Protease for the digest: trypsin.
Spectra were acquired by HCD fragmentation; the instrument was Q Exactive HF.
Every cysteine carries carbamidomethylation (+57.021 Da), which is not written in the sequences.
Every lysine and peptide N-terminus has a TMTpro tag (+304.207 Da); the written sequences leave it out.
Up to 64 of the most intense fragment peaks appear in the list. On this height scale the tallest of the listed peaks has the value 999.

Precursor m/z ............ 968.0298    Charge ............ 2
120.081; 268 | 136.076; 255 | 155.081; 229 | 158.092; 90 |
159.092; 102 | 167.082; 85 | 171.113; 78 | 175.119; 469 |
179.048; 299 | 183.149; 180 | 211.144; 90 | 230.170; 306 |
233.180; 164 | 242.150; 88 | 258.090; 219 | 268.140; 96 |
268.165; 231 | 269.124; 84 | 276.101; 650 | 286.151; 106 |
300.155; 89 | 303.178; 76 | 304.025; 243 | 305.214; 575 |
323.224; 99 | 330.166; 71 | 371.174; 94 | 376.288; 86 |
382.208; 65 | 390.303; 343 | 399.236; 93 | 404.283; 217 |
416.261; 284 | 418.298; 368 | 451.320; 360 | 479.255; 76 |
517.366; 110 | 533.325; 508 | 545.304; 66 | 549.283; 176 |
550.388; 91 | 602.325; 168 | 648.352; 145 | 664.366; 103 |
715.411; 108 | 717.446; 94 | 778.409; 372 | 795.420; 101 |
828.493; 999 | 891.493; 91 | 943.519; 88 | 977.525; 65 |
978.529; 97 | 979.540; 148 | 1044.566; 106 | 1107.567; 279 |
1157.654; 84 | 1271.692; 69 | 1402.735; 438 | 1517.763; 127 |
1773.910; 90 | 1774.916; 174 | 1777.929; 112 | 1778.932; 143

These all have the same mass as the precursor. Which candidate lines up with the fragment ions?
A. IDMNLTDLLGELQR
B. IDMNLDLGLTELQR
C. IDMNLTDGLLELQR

A, sequence IDMNLTDLLGELQR.

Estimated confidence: 0.99
Ions assigned: 158.09 y1-NH3 | 171.11 int LG | 175.12 y1 | 242.15 int LQ | 286.15 y2-NH3 | 300.16 int LGE | 303.18 y2 | 305.21 whole tag | 330.17 int LTD | 390.30 a1 | 399.24 y3-NH3 | 416.26 y3 | 418.30 b1 | 533.33 b2 | 545.30 y4 | 602.33 y5 | 664.37 b3 | 715.41 y6 | 778.41 b4 | 828.49 y7 | 891.49 b5 | 943.52 y8 | 1044.57 y9 | 1107.57 b7 | 1157.65 y10 | 1271.69 y11 | 1402.74 y12 | 1517.76 y13